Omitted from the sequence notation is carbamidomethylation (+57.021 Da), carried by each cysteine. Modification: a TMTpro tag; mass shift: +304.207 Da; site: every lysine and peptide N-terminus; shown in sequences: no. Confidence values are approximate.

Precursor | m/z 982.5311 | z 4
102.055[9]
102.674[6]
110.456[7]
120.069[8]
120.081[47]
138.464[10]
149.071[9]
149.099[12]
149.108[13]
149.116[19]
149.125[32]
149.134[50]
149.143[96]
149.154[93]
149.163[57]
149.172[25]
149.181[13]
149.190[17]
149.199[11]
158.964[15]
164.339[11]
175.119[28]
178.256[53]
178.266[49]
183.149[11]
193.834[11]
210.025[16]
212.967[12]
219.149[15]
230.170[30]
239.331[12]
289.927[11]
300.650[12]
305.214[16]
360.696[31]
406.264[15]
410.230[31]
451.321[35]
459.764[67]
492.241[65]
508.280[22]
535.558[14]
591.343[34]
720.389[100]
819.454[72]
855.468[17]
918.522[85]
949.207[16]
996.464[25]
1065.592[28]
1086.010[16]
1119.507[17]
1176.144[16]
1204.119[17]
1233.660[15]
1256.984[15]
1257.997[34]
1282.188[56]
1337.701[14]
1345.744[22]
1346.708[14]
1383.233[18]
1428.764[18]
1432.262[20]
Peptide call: TGQEVVFVAEPDNKNVYKFELDTSER
Confidence: 0.99
Chemical formula: C157[13C]21H279N37[15N]6O55; Calculated mass: 3926.0883 Da; Error: +1.8 ppm; Explained intensity: 37%; Cleavages seen: 14 of 25; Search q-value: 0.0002; From protein: Dolichyl-diphosphooligosaccharide--protein glycosyltransferase subunit 2 (Rpn2, Q9DBG6); Position in protein: 443-468; Measured neutral mass: 3926.095 Da; Residues the ladder does not order: G2-Q3, V8-A9, N13-Y17, F19-D22, T23-E25
Annotation: 175.119 = y1, 492.241 = y4, 996.464 = y8, 1428.764 = y9, 1176.144 = y14++, 1233.660 = y15++, 1282.188 = y16++, 1346.708 = y17++, 406.264 = b1, 591.343 = b3, 720.389 = b4, 819.454 = b5, 918.522 = b6, 1065.592 = b7, 1337.701 = y17-H2O++, 102.055 = imm. E, 120.081 = imm. F, 305.214 = intact tag

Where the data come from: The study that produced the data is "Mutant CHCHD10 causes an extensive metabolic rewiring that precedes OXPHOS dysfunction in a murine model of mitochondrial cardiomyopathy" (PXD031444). Sample origin: Mus musculus. The sample was digested using trypsin. Mass spectrometer: Orbitrap Fusion Lumos. Fragmentation method: HCD.